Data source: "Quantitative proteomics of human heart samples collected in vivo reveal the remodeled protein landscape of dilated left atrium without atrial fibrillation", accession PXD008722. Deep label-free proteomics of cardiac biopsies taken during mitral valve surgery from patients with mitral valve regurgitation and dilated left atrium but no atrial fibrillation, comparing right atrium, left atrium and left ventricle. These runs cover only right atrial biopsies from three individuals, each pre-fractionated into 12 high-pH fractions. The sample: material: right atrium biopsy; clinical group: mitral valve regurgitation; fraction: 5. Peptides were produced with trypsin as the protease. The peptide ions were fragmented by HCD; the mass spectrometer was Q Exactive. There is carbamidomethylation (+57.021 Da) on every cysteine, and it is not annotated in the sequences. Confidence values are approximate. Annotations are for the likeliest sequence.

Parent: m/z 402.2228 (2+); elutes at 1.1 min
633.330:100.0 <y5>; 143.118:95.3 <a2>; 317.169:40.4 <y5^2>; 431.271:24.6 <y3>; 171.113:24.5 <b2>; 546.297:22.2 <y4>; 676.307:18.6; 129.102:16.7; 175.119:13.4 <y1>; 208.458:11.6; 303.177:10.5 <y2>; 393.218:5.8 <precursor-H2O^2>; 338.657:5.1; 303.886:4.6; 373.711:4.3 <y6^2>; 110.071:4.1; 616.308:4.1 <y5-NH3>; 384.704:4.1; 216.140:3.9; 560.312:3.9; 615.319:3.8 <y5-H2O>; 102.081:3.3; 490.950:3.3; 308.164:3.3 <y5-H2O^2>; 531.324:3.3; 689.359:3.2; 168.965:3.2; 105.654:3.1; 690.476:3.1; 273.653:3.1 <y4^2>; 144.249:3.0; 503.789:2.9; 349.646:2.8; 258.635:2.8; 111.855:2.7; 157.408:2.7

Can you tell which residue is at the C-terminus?
R, that is, arginine.

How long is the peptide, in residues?
7 residues in total.

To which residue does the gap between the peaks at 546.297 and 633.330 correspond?
For a gap of 87.033, the match is serine (S), with residue mass 87.032.

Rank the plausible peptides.
GLSDKQR - confident, 99%

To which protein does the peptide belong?
ADP-ribose glycohydrolase MACROD1 (MACROD1, Q9BQ69), residues 104 to 110.